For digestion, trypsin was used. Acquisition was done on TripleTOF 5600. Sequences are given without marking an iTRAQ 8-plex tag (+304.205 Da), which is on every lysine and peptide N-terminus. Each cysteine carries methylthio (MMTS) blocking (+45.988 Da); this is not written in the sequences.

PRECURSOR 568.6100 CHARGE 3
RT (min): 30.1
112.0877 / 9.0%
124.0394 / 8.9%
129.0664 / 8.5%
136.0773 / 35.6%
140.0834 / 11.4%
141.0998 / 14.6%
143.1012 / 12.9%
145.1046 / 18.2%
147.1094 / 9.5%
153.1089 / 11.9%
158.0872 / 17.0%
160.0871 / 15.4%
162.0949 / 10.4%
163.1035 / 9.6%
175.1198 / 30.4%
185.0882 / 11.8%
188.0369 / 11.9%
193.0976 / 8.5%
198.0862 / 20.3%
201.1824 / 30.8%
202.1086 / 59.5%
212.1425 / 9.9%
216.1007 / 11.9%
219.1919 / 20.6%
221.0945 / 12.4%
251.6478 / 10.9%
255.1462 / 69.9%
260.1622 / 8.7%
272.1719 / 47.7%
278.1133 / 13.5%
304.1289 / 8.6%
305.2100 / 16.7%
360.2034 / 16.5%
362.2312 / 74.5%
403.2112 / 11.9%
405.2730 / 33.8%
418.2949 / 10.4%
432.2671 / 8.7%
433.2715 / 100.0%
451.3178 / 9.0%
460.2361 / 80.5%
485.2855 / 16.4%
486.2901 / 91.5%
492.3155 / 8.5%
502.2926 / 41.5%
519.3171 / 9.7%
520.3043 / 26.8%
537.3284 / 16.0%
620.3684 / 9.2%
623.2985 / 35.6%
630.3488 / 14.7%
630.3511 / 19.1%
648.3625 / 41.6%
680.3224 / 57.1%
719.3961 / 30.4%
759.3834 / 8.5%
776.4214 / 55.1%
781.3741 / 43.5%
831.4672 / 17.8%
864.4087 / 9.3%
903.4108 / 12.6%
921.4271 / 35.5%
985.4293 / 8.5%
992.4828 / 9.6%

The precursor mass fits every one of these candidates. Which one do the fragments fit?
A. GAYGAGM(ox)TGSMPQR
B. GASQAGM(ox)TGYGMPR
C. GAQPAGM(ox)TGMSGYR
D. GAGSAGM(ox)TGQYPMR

GASQAGM(ox)TGYGMPR (B).

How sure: 99%
Ion assignments: 175.1198: y_1 | 272.1719: y_2 | 403.2112: y_3 | 202.1086: y_3 2+ | 460.2361: y_4 | 623.2985: y_5 | 680.3224: y_6 | 781.3741: y_7 | 985.4293: y_9 | 362.2312: b_1 | 433.2715: b_2 | 520.3043: b_3 | 648.3625: b_4 | 719.3961: b_5 | 776.4214: b_6 | 255.1462: y_2-NH3 | 864.4087: y_8-CH4SO | 921.4271: y_9-CH4SO | 502.2926: b_3-H2O | 630.3511: b_4-H2O | 759.3834: b_6-NH3 | 405.2730: a_2 | 492.3155: a_3 | 620.3684: a_4 | 129.0664: internal AG | 193.0976: internal GY-CO | 221.0945: internal GY | 278.1133: internal GYG | 112.0877: Imm-R-NH3 | 136.0773: Imm-Y